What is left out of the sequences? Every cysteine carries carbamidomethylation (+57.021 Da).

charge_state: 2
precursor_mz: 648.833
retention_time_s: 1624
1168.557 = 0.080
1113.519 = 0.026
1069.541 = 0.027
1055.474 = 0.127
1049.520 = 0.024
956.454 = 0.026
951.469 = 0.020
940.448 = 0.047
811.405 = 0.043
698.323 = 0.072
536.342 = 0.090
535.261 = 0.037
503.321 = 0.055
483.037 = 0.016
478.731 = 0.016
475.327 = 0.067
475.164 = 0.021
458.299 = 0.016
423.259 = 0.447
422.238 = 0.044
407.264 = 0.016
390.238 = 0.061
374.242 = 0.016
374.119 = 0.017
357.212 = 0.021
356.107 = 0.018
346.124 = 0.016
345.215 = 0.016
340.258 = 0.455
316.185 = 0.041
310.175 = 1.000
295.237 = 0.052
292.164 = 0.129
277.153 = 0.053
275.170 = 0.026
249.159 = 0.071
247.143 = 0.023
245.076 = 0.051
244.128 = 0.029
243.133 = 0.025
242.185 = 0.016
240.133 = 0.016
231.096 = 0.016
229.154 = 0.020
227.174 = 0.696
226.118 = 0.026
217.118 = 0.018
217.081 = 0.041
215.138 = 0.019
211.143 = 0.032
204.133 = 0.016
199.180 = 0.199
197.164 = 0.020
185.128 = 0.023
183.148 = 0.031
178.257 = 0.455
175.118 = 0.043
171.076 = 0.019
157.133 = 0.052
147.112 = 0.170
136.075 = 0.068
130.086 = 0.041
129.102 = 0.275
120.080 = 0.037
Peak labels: 175.118 -> y1, 535.261 -> y4, 698.323 -> y5, 811.405 -> y6, 940.448 -> y7, 1055.474 -> y8, 1168.557 -> y9, 242.185 -> b2, 357.212 -> b3, 136.075 -> immonium Y
Peptide call: KLDELYGTW(+15.99)R [possible]
Precursor neutral mass: 1295.651 Da

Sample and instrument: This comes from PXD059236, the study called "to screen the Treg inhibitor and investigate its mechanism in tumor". The sample analysed here came from Homo sapiens. 293T-RUNX1-Clu-Myc cells pretreated with MG132 (5 µM, 1 h), then Lac for 6 h; anti-RUNX1 or IgG immunoprecipitation, SDS-PAGE with silver staining, gel strips cut into 2 mm slices, in-gel digestion; Orbitrap Fusion Lumos LC-MS/MS. Recorded for this sample: strain: HEK293T expressing RUNX1-Clu-Myc; genotype: overexpression of RUNX1-Clu-Myc; treatment: MG132 then Lanatoside C; dose: MG132 5 µM; time: MG132 1 h, then Lanatoside C 6 h. The digest was prepared with trypsin. Acquisition: HCD on Orbitrap Fusion Lumos.